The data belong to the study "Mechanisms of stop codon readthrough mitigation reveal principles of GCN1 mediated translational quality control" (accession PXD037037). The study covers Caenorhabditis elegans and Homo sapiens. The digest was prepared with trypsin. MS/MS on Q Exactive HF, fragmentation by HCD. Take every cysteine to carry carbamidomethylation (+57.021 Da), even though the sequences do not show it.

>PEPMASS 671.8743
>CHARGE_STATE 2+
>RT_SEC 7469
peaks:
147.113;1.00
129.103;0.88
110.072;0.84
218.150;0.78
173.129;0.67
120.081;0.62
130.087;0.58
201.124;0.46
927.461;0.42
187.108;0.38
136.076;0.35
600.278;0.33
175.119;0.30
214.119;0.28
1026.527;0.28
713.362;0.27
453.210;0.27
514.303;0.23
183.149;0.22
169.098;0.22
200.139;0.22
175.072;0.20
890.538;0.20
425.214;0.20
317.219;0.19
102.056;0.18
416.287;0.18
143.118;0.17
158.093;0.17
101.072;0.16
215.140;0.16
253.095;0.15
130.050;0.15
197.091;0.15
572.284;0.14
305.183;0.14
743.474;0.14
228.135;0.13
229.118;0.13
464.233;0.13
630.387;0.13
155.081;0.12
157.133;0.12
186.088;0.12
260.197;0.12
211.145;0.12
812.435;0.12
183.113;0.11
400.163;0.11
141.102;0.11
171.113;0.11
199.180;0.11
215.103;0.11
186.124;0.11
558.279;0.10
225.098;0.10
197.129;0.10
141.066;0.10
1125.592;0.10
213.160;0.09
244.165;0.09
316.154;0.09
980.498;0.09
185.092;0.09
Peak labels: 147.11: y1 +K | 218.15: y2 +A | 317.22: y3 +V | 416.29: y4 +V | 630.39: y6 +VD | 743.47: y7 +I | 890.54: y8 +F | 514.30: y9^2 +H | 201.12: b2 +SL | 316.15: b3 +D | 453.21: b4 +H | 600.28: b5 +F | 713.36: b6 +I | 812.44: b7 +V | 927.46: b8 +D | 464.23: b8^2 | 1026.53: b9 +V | 1125.59: b10 +V | 129.10: y1-H2O | 130.09: y1-NH3 | 200.14: y2-H2O | 183.11: b2-H2O | 173.13: a2 | 425.21: a4 | 572.28: a5 | 143.12: int. VA-CO | 171.11: int. VA | 187.11: int. VD-CO | 213.16: int. IV | 215.10: int. VD | 225.10: int. DH-CO | 229.12: int. LD | 253.10: int. DH | 400.16: int. DHF | 110.07: Imm-H | 120.08: Imm-F
ID: SLDHFIVDVVAK
Estimated confidence: very high
Monoisotopic mass: 1341.7293 Da
Precursor error: +3.6 ppm
Intensity explained: 72%
Backbone bonds with an ion: 10 of 11
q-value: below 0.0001
Protein: Small-subunit processome Utp12 domain-containing protein (CELE_F13H8.2, Q19433)
Observed mass: 1341.734 Da